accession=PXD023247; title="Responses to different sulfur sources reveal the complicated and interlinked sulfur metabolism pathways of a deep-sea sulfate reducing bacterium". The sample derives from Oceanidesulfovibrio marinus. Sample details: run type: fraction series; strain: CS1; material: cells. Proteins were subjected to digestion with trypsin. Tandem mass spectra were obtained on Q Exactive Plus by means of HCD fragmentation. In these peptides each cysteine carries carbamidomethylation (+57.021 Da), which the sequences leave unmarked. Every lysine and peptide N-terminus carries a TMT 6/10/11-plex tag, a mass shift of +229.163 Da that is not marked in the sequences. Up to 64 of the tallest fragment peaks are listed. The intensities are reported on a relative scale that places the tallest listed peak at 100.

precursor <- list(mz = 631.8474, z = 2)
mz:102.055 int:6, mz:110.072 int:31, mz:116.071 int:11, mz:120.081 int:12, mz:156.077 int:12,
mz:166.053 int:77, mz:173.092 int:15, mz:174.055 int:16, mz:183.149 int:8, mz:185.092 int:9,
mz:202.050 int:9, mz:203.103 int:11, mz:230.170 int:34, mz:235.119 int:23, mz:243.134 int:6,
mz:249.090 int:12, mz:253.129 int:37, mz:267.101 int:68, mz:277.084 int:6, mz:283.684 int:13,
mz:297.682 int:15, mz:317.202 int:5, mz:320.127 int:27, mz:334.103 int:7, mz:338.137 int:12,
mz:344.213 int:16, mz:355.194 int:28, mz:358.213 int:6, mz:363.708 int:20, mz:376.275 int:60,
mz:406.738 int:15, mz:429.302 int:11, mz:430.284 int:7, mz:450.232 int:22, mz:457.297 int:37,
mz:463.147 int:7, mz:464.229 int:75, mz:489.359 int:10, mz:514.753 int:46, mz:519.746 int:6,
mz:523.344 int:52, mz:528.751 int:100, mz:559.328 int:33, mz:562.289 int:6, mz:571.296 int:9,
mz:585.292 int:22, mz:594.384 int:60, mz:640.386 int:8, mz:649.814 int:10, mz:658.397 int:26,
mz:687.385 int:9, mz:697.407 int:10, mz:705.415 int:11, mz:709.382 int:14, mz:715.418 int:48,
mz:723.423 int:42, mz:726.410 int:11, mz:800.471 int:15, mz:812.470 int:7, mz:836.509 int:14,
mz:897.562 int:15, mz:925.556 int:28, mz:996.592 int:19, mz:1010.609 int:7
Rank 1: SIEVGPLATM[+15.9949]
How sure: 0.99
Formula: C52[13C]4H96N11[15N]O18S
Calculated mass: 1261.6791 Da
Precursor error: +0.9 ppm
Matched intensity: 32%
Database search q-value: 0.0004
From protein: Periplasmic [NiFe] hydrogenase large subunit (DQK91_07035, A0A6P1ZIP9)
Measured neutral mass: 1261.680 Da
Specificity: one end was not made by the enzyme
Order not shown by the fragments: none
Labelled peaks:
102.055	immonium E
166.053	y1
203.103	y2-CH4SO
230.170	tag ion
249.090	y2-H2O
267.101	y2
317.202	b1
320.127	y3-H2O
338.137	y3
430.284	b2
559.328	b3
640.386	b4-H2O
658.397	b4
697.407	b5-H2O
715.418	b5
812.470	b6
897.562	a7
925.556	b7
996.592	b8